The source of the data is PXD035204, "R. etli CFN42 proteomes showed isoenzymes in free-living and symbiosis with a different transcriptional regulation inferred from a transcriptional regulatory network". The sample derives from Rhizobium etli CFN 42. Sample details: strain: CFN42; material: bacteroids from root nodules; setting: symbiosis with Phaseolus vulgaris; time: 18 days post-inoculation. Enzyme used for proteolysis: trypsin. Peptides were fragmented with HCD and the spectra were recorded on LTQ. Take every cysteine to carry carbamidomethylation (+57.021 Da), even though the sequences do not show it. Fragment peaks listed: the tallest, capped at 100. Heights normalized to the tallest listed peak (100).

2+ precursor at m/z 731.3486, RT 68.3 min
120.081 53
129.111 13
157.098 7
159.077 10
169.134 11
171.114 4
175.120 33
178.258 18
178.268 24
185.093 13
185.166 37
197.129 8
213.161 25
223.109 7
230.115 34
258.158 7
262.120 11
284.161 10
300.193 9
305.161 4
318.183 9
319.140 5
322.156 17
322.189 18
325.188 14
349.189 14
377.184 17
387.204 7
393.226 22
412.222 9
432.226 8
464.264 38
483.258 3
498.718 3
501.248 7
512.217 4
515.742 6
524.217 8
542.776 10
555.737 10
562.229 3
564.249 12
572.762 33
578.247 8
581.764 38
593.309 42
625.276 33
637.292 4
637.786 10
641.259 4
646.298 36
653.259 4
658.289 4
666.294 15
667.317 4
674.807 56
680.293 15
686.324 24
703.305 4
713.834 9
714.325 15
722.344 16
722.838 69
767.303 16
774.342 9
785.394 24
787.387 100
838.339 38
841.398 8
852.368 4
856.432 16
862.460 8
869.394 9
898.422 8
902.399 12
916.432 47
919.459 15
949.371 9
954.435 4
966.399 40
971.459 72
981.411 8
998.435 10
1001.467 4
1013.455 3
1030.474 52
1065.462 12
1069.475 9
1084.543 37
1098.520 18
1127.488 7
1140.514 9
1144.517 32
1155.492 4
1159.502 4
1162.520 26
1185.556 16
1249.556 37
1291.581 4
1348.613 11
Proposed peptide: LGFNNEGHEAAFR (99%)
Modifications: none | Matched intensity: 48% | Cleavages seen: 11 of 12 | Neutral mass: 1460.683 Da | Residues whose order the peaks leave open: G7-H8
Marked peaks: y1 175.120 | y2 322.189 | y3 393.226 | y4 464.264 | y5 593.309 | y7 787.387 | y8 916.432 | y9 1030.474 | y9(2+) 515.742 | y10 1144.517 | y10(2+) 572.762 | y11 1291.581 | y11(2+) 646.298 | y12 1348.613 | y12(2+) 674.807 | b2 171.114 | b3 318.183 | b4 432.226 | b8 869.394 | b9 998.435 | b10 1069.475 | b11 1140.514 | y2-NH3 305.161 | y8-H2O 898.422 | y9-NH3 1013.455 | y10-NH3 1127.488 | y10-NH3(2+) 564.249 | y11-H2O(2+) 637.292 | y11-NH3(2+) 637.786 | y12-NH3(2+) 666.294 | b6-NH3 658.289 | b7-H2O 714.325 | b8-NH3 852.368 | b9-NH3 981.411 | a8 841.398 | parent-H2O(2+) 722.344 | parent-NH3(2+) 722.838 | FN internal 262.120 | GFN internal 319.140 | immonium F 120.081
Likely interfering peptide: IVSPVQANESDM(ox)R/2 at m/z 731.36, with b2 213.161 | b3 300.193 | y2 322.156 | y4 524.217 | y5 653.259 | y6 767.303 | y7 838.339 | y8 966.399 | y9 1065.462 | y10 1162.520 | y11 1249.556